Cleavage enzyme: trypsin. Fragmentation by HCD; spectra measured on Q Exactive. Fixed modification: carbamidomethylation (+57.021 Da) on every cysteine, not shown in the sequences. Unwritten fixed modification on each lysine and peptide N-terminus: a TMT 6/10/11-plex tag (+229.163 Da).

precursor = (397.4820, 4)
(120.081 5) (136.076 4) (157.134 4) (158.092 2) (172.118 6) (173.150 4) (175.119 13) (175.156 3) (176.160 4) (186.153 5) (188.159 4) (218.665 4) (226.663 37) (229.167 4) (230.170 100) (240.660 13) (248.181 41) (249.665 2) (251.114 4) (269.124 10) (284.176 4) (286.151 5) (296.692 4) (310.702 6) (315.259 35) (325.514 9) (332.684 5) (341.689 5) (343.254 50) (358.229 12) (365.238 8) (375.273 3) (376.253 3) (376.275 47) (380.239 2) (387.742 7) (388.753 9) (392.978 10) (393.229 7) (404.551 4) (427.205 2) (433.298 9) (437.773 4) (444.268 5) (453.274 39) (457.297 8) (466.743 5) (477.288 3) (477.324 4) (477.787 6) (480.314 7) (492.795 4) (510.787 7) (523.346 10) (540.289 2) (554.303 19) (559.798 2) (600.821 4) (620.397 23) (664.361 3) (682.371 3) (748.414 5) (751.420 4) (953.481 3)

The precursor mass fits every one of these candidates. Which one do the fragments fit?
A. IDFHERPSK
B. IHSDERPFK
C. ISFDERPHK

B, which is IHSDERPFK. Ion matches (b and y): 3 for A, 15 for B and 3 for C.

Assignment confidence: confident, 99%
Peak assignments: 120.081 F immonium, 230.170 whole tag, 240.660 b2++, 284.176 b3++, 286.151 internal-ER, 310.702 y3++, 315.259 a1, 332.684 b4-H2O++, 341.689 b4++, 343.254 b1, 376.275 y1, 380.239 y4-NH3++, 388.753 y4++, 392.978 prec-H2O++++, 393.229 prec-NH3++++, 404.551 b8+++, 444.268 y5-H2O++, 453.274 y5++, 480.314 b2, 510.787 y6++, 523.346 y2, 554.303 y7++, 620.397 y3, 664.361 b4-H2O, 682.371 b4